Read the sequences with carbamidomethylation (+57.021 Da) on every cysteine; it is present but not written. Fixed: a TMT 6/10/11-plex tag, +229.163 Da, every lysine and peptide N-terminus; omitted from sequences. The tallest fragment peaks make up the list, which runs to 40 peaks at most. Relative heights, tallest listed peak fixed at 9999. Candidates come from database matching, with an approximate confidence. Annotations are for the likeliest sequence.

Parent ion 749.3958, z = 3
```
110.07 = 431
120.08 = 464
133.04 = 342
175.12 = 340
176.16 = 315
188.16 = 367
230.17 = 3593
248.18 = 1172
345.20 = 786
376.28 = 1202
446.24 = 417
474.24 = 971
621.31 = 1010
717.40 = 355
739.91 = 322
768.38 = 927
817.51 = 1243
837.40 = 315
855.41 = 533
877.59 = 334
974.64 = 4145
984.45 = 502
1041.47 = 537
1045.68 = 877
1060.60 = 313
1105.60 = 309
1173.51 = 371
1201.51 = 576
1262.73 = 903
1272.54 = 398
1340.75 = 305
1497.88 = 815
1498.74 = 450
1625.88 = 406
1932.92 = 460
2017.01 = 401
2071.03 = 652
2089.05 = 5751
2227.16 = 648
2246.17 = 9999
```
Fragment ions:
y1	376.28
y4	877.59
y5	974.64
y6	1045.68
y8	1262.73
y10^2	739.91
y11	1625.88
b1	345.20
b2	474.24
b3	621.31
b4	768.38
b5	855.41
b6	984.45
b7	1041.47
b8	1201.51
b9	1272.54
b5-18	837.40
a2	446.24
a8	1173.51
parent	2246.17
F immonium	120.08
C(cam) immonium	133.04
cleaved tag	230.17
ID: DEFFSEGCAPGSKK
Reliability: 0.99
Modifications: only the fixed ones; Molecular formula: C91[13C]12H159N20[15N]3O30S; Calculated mass: 2245.1658 Da; Precursor error: -0.1 ppm; Matched intensity: 68%; Observed mass: 2245.166 Da; Order not fixed by the main ion series: G11-K13

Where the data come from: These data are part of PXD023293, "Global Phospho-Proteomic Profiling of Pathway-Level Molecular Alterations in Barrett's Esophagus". Organism of origin: Homo sapiens. Sample conditions: material: esophageal biopsy; multiplexed: Barrett's esophagus, paired adjacent normal and non-Barrett's control biopsies. The proteins were cleaved with trypsin. The instrument used was Q Exactive HF-X. Peaks come from MaxQuant's processed lists, in which most multiply charged fragments are given as 1+.